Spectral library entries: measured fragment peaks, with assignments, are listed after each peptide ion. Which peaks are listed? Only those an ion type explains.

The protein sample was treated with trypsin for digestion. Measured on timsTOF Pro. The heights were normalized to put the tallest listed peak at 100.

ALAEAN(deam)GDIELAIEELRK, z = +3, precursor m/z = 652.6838
545.341 [7%] "y4"
656.362 [4%] "y5-H2O"
674.373 [12%] "y5"
742.378 [11%] "y13-NH3^2+"
770.432 [4%] "y6-NH3"
787.455 [21%] "y6"
841.913 [4%] "y15-H2O^2+"
850.935 [21%] "y15^2+"
858.496 [26%] "y7"
877.945 [3%] "y16-NH3^2+"
985.444 [5%] "b10"
1100.613 [10%] "y9"
1213.717 [4%] "y10"
1385.764 [30%] "y12"
1500.761 [24%] "y13"
1571.818 [100%] "y14"
1771.899 [43%] "y16"
ID confidence: 98%